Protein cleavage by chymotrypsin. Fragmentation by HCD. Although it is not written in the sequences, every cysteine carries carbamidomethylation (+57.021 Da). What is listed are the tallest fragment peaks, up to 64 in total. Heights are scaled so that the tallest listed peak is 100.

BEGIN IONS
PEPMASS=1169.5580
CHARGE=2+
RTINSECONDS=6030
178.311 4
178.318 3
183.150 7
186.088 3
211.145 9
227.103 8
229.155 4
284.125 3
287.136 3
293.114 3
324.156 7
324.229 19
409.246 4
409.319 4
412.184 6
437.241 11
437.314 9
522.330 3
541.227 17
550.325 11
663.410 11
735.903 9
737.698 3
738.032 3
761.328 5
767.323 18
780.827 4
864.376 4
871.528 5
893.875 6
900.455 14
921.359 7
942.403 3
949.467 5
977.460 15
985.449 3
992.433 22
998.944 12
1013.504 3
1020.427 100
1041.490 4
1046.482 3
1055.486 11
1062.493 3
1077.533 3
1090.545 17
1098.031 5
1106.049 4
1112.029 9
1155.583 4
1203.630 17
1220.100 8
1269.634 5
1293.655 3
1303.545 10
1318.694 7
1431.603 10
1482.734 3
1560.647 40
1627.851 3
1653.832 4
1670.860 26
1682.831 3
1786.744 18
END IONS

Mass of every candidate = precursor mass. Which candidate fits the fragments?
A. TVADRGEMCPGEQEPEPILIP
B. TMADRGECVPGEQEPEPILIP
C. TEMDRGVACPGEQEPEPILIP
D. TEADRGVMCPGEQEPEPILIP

Answer: B (TMADRGECVPGEQEPEPILIP).

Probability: 99%
Annotated peaks: y2-H2O (211.15) | internal-EP (227.10) | y2 (229.16) | internal-PGE (284.13) | internal-PEP (324.16) | y3-H2O (324.23) | internal-PGEQ (412.18) | internal-PEPI (437.24) | y4-H2O (437.31) | internal-PGEQE (541.23) | internal-PEPIL (550.33) | y6-H2O (663.41) | b7 (761.33) | b14^2+ (780.83) | b16^2+ (893.88) | b8 (921.36) | b17^2+ (942.40) | a9 (992.43) | b18^2+ (998.94) | b9 (1020.43) | b19-H2O^2+ (1046.48) | b19^2+ (1055.49) | b20^2+ (1112.03) | y11-H2O (1203.63) | b12 (1303.55) | y12 (1318.69) | b13 (1431.60) | b14 (1560.65) | b16 (1786.74)